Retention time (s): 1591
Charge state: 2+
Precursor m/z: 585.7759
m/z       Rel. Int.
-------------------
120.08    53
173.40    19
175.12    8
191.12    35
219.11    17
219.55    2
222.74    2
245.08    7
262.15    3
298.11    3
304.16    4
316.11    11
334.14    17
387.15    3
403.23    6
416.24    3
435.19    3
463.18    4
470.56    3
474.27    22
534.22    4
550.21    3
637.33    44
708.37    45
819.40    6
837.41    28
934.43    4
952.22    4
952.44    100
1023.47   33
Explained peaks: y1 at 175.12, y2 at 304.16, y3 at 403.23, y4 at 474.27, y5 at 637.33, y6 at 708.37, y7 at 837.41, y8 at 952.44, y9 at 1023.47, b2 at 219.11, b3 at 334.14, b4 at 463.18, b5 at 534.22, y7-H2O at 819.40, y8-H2O at 934.43, a2 at 191.12, a4 at 435.19, int(DE) at 245.08, int(ADE-H2O) at 298.11, int(ADE) at 316.11, int(ADEA) at 387.15, imm F at 120.08
Leading candidate: FADEAYAVER (confidence 0.99)
Modifications: none
Formula: C52H75N13O18
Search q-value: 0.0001
Protein: Serine--tRNA ligase (serS, A0A0D8FR43)
Position in protein: 226-235
Neutral mass: 1169.537 Da
Order not shown by the fragments: none

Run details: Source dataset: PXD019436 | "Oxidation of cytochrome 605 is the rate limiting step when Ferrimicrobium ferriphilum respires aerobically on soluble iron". Organism: Ferrimicrobium acidiphilum DSM 19497. The sample: run type: fraction series; strain: DSM 19497; material: cells; fraction: basic reverse phase fraction 04. Protease for the digest: trypsin. The instrument in this experiment was Orbitrap Fusion; ions were fragmented by HCD.